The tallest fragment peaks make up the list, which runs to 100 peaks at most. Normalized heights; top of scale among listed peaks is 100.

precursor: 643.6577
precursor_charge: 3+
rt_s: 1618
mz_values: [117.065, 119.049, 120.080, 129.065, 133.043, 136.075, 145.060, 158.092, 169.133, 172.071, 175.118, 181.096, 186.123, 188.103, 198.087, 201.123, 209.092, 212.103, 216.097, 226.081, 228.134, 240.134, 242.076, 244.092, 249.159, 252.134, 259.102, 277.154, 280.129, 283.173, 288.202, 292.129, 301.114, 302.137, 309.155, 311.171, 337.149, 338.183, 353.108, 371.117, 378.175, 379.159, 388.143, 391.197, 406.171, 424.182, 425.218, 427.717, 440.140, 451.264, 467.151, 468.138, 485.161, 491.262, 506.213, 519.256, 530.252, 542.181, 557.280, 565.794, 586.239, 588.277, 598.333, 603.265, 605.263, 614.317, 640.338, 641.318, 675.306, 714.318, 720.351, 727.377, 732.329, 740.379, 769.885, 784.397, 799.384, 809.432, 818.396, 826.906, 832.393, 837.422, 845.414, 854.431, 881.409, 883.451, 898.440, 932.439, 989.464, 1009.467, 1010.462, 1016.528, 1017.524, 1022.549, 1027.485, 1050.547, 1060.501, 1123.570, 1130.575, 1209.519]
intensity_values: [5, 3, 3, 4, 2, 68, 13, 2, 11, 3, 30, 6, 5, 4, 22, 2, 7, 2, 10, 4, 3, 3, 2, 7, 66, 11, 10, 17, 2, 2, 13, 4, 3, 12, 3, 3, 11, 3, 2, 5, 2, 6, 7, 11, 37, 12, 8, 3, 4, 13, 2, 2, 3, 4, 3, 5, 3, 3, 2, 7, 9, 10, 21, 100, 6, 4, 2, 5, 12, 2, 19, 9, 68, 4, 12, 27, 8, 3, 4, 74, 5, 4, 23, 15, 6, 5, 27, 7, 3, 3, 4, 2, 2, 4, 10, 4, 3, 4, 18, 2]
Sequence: YINVC[Carbamidomethyl]RPLNPVPGC[Carbamidomethyl]NR
Confidence: near certain
Chemical formula: C82H133N27O23S2
Calculated mass: 1927.9509 Da
Error: +0.2 ppm
Explained intensity: 46%
Observed mass: 1927.951 Da
Peak annotations: {"y1": 175.118, "y4": 506.213, "y5": 603.265, "y5(2+)": 302.137, "y7": 799.384, "y10": 1123.570, "y11(2+)": 640.338, "y12(2+)": 720.351, "y13(2+)": 769.885, "y14(2+)": 826.906, "y15(2+)": 883.451, "b2": 277.154, "b3": 391.197, "b8": 1016.528, "b9": 1130.575, "b9(2+)": 565.794, "b10(2+)": 614.317, "y1-NH3": 158.092, "y5-NH3": 586.239, "y14-NH3(2+)": 818.396, "b9-NH3(2+)": 557.280, "a2": 249.159, "int NP": 212.103, "int IN": 228.134, "int NPV": 311.171, "int NVC[Carbamidomethyl]R": 530.252, "C(cam) immonium": 133.043, "Y immonium": 136.075, "b8 isotope": 1017.524}
Further peaks fit a co-eluting peptide: SGNENGEFYLR [z=2] - b2 145.060, b3 259.102, y2 288.202, b4 388.143, y3 451.264, y4 598.333, y5 727.377, y6 784.397, y7 898.440, y8 1027.485

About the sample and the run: The sample under study is from Homo sapiens. Recorded for this sample: material: urine; clinical group: healthy; extract: protein fraction (ultrafiltration retentate, digested); fraction: fraction 6; method: LC-MS/MS, Q Exactive. Tandem mass spectra were obtained by HCD.